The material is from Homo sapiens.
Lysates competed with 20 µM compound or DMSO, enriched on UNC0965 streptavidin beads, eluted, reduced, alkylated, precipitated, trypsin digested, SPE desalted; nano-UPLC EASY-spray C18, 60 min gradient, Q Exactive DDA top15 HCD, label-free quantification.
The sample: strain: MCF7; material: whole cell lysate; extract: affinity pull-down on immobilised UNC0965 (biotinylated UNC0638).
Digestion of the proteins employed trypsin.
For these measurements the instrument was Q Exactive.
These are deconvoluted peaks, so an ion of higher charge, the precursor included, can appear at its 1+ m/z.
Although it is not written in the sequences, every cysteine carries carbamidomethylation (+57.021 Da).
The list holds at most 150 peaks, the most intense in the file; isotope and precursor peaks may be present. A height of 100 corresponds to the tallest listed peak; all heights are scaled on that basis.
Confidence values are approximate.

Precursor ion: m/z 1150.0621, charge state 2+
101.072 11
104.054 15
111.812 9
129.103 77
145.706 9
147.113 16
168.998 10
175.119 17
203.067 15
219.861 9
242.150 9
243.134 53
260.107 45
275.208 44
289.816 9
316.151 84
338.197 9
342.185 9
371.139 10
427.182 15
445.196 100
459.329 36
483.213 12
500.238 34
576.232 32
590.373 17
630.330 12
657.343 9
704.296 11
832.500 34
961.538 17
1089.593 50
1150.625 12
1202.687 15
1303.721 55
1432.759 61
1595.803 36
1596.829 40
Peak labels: 147.113 y1, 275.208 y2, 459.329 y4, 590.373 y5, 832.500 y7, 961.538 y8, 1089.593 y9, 1202.687 y10, 1303.721 y11, 1432.759 y12, 203.067 b2, 316.151 b3, 445.196 b4, 576.232 b5, 704.296 b6, 129.103 y1-H2O, 427.182 b4-H2O, 242.150 internal-LQ, 243.134 internal-LE, 260.107 internal-MQ, 500.238 internal-LQEE, 101.072 Imm-Q, 104.054 Imm-M
Interpretation: SDLEMQYETLQEELMALKK - 99%
Modifications: none | Calculated monoisotopic mass: 2298.1123 Da | Mass error: -1.2 ppm | Cleavages seen: 15 of 18 | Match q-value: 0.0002 | From protein: Keratin, type I cytoskeletal 9 (KRT9, P35527) | Order not shown by the fragments: S1-D2, E13-L14, A16-L17